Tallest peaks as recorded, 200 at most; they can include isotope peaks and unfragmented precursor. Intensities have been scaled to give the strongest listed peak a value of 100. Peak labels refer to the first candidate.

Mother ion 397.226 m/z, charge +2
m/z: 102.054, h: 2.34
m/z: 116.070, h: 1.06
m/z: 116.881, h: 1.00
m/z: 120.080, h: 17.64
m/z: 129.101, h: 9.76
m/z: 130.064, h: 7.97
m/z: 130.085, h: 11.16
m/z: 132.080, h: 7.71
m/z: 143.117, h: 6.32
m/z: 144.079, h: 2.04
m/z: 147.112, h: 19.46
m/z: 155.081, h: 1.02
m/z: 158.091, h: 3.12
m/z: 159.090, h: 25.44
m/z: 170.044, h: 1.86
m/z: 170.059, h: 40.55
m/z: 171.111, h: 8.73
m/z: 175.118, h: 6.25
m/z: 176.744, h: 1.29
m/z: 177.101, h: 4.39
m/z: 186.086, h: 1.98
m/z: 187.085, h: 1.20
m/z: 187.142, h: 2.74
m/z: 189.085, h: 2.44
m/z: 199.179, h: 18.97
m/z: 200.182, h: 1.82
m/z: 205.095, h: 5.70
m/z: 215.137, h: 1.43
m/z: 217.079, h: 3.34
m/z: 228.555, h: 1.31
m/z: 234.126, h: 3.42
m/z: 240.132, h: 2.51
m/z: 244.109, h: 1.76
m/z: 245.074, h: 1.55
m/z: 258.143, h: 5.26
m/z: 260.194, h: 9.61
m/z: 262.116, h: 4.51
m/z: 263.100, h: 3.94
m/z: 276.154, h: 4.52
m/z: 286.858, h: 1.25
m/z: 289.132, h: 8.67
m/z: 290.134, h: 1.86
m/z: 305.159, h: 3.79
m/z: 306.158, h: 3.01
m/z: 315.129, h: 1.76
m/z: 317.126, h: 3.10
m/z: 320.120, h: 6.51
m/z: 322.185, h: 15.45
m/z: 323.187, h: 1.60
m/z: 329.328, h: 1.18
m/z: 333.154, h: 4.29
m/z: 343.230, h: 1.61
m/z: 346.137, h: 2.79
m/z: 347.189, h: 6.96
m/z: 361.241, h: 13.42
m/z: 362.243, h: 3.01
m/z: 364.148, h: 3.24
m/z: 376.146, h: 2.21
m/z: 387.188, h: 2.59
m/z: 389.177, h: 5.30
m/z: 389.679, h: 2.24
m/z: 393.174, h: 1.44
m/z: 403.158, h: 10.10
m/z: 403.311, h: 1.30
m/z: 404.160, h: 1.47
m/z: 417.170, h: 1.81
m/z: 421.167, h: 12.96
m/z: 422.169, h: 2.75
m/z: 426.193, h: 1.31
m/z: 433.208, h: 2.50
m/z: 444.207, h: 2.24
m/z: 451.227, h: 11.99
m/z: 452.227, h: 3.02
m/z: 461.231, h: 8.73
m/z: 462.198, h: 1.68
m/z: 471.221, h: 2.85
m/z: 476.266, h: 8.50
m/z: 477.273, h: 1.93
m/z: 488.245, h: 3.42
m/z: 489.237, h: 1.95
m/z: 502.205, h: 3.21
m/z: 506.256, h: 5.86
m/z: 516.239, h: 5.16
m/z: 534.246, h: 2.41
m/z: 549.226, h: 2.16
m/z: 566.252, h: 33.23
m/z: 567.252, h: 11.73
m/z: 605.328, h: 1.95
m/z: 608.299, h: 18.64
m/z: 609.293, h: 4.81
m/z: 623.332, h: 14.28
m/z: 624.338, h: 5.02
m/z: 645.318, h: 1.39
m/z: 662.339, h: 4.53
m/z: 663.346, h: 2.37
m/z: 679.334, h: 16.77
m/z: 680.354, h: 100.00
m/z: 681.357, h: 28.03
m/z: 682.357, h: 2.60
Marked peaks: y1 147.112, y2 260.194, y3 361.241, y4 476.266, y5 623.332, y6 680.354, b2 171.111, b4 433.208, b5 534.246, y1-H2O 129.101, y1-NH3 130.085, y3-H2O 343.230, y5-H2O 605.328, y6-H2O 662.339, b5-H2O 516.239, a2 143.117, a5 506.256, int(GFD) 320.120, int(FDT-H2O) 346.137, int(FDT) 364.148, int(GFDT) 421.167, immonium F 120.080, y3 iso1 362.243, int(GFDT) iso1 422.169, y4 iso1 477.273, y5 iso1 624.338, y6-H2O iso1 663.346, y6 iso1 681.357, y6 iso2 682.357
First choice: IGFDTLK, 0.99
PTMs: none | Monoisotopic mass: 792.4382 Da | Intensity explained: 45% | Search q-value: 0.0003 | Protein: Disulfide reductase (GXM18_18295, A0ABX6JEQ8) | Position in protein: 128-134 | Taxon: Blautia producta | Neutral mass: 792.437 Da

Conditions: The sample is from Blautia producta ATCC 27340 = DSM 2950. Cells were lysed by freeze-thaw in guanidine buffer. Large proteins were depleted by ACN precipitation with NaCl/TFA (acidic) or TEAB (basic). Samples were trypsin-digested for bottom-up C18 nanoLC-MS/MS (Q Exactive Plus, DDA HCD) or run intact by top-down C4 LC-FAIMS-MS/MS (Orbitrap Fusion Lumos). Sample details: strain: DSM 2950; genome: CP039126; material: cells; time: exponential phase; medium: YCFA; extract: low-molecular-weight fraction, basic depletion (ACN/TEAB). Enzymatic digestion was performed using trypsin. These are HCD spectra.